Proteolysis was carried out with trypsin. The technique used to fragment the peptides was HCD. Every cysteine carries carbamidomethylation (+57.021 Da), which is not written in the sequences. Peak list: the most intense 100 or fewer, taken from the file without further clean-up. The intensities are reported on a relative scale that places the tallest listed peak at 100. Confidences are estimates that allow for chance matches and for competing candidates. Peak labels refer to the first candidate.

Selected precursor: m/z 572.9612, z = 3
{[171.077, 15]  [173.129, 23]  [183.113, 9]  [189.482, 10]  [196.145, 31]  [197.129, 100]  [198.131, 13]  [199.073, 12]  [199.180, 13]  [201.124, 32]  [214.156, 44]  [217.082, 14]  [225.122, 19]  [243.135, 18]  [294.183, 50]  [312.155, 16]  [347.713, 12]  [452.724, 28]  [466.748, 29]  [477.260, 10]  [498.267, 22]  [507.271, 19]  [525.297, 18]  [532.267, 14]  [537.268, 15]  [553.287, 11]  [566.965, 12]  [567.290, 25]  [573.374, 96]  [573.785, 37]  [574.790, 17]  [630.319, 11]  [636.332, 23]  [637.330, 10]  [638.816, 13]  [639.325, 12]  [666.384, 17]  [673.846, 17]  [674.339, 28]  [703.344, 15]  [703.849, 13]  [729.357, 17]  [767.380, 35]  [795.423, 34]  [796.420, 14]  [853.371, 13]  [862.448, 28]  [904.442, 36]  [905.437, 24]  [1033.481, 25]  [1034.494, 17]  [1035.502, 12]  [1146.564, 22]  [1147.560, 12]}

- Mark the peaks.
  * 294.183 = y_2 +FK
* 537.268 = y_4 +NE
* 636.332 = y_5 +V
* 767.380 = y_6 +M
* 904.442 = y_7 +H
* 452.724 = y_7++
* 1033.481 = y_8 +E
* 1146.564 = y_9 +L
* 673.846 = y_11++ +SI
* 729.357 = y_12-H2O++
* 225.122 = b_2-NH3
* 666.384 = b_6-H2O
* 795.423 = b_7-H2O
* 466.748 = b_8-H2O++
* 532.267 = b_9-H2O++
* 703.344 = b_12-H2O++
* 214.156 = a_2
* 566.965 = precursor-H2O+++
* 567.290 = precursor-NH3+++
* 173.129 = int(SI-CO)
* 183.113 = int(SI-H2O)
* 199.073 = int(ES-H2O)
* 201.124 = int(SI)
* 217.082 = int(ES)
* 243.135 = int(LE)
* 637.330 = y_5 isotope
* 703.849 = b_12-H2O++ isotope
* 796.420 = b_7-H2O isotope
* 1034.494 = y_8 isotope
* 1035.502 = y_8 2nd isotope
* 1147.560 = y_9 isotope

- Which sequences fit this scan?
  QLESILEHMVNEFK (99%)

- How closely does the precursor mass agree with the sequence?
  The mass error is +3.8 ppm, as the calculated m/z is 572.9590.

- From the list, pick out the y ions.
  y2, y4, y5, y6, y7, y8, y9 and y11.

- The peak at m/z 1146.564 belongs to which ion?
  Identity of m/z 1146.564: y_9 - the last 9 residues (LEHMVNEFK), charge 1+.